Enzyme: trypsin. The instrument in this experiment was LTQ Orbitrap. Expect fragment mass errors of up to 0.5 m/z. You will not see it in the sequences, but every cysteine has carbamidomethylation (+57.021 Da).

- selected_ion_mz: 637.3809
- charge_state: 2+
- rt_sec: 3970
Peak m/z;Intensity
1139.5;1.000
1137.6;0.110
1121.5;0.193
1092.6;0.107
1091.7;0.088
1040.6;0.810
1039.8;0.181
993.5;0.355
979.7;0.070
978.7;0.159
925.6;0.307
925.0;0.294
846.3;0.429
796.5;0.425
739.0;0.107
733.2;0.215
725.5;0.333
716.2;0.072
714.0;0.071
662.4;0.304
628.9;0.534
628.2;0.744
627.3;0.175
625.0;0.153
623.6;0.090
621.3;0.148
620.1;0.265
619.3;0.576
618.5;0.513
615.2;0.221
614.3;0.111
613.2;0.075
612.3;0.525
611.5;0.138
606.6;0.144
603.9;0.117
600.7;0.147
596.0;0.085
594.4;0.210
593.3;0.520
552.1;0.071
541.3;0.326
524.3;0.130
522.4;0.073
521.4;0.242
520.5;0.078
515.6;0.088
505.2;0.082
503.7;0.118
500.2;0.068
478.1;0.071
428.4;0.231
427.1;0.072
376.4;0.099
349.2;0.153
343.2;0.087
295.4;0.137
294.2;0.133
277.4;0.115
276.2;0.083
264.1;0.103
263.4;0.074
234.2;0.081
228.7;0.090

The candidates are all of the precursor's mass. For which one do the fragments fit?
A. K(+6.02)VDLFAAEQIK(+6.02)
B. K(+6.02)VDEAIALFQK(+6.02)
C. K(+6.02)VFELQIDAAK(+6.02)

K(+6.02)VDEAIALFQK(+6.02), choice B. Matching b and y ions: 10 for A, 17 for B and 9 for C.

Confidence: 99%
Annotation: 234.2 -> b2, 264.1 -> y2-NH3, 349.2 -> b3, 428.4 -> y3, 478.1 -> b4, 524.3 -> y4-NH3, 541.3 -> y4, 612.3 -> y5, 613.2 -> y5 iso1, 628.2 -> parent-H2O 2+, 662.4 -> b6, 716.2 -> b7-NH3, 725.5 -> y6, 733.2 -> b7, 796.5 -> y7, 846.3 -> b8, 925.6 -> y8, 993.5 -> b9, 1040.6 -> y9, 1121.5 -> b10, 1139.5 -> y10